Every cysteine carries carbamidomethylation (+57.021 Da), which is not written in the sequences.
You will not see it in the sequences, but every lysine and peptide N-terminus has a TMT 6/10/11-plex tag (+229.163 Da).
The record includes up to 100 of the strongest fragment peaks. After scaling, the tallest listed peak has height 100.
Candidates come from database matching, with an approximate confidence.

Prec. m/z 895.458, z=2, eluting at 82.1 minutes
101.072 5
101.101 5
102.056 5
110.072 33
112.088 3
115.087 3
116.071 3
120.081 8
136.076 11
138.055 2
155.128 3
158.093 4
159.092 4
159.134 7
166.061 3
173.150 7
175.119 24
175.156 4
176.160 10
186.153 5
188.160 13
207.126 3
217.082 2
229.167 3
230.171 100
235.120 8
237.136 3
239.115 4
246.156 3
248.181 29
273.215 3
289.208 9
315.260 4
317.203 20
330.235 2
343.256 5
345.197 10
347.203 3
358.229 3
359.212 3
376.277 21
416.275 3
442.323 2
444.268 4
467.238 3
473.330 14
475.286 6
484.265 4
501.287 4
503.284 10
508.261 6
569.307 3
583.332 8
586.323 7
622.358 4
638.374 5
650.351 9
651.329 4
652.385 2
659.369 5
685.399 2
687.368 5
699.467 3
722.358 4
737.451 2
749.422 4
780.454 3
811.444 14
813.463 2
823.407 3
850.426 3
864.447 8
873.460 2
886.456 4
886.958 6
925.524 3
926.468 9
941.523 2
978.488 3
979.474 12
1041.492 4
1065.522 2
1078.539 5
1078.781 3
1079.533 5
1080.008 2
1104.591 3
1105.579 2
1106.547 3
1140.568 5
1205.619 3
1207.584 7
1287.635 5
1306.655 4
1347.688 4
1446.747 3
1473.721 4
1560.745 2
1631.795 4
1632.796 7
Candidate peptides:
1) SWFVDDVEVHTAR, near certain
Modified residues: only the fixed ones; Chemical formula: C78[13C]4H121N20[15N]O24; Monoisotopic mass: 1788.8998 Da; Explained intensity: 53%; Cleavages seen: 12 of 12; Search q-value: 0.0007
Ions assigned: immonium E = 102.056, immonium H = 110.072, immonium R-NH3 = 112.088, immonium F = 120.081, y1-NH3+ = 158.093, immonium W = 159.092, y1+ = 175.119, intact tag = 230.171, y2+ = 246.156, a1+ = 289.208, b1+ = 317.203, y3+ = 347.203, y4-NH3+ = 467.238, a2+ = 475.286, y4+ = 484.265, b2+ = 503.284, y5+ = 583.332, a3+ = 622.358, b3+ = 650.351, b10++ = 722.358, b4+ = 749.422, y7+ = 811.444, b5+ = 864.447, precursor-H2O++ = 886.456, precursor-H2O++ isotope = 886.958, y8+ = 926.468, b6+ = 979.474, y9+ = 1041.492, b7+ = 1078.539, b7+ isotope = 1079.533, y10+ = 1140.568, b8+ = 1207.584, y11+ = 1287.635, b9+ = 1306.655, y12+ = 1473.721

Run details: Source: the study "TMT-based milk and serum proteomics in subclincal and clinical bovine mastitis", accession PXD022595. The sample was sourced from Bos taurus. Recorded for this sample: material: serum. Protease used: trypsin. Instrument = Q Exactive.